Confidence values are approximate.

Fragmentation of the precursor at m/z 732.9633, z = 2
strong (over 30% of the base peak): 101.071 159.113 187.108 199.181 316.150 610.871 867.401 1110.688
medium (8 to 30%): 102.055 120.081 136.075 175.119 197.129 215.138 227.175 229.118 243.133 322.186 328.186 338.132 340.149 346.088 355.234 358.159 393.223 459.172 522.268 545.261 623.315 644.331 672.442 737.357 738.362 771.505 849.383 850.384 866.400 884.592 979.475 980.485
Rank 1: LIQPEVISALILR 0.90
Molecular formula: C68H121N17O18; Monoisotopic mass: 1463.9076 Da; Mass error: +3.1 ppm; Explained intensity: 37%; Neutral mass: 1463.912 Da; Residues the ladder does not order: P4-E5, V6-I7, S8-L12
Matched peaks: y1 at 175.12, y6 at 672.44, y8 at 884.59, y10 at 1110.69, b2 at 227.18, b3 at 355.23, y11-H2O²⁺ at 610.87, a2 at 199.18, immonium Q at 101.07, immonium E at 102.06

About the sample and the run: Proteins were cut into peptides with trypsin. Measured on Q Exactive HF-X (HCD).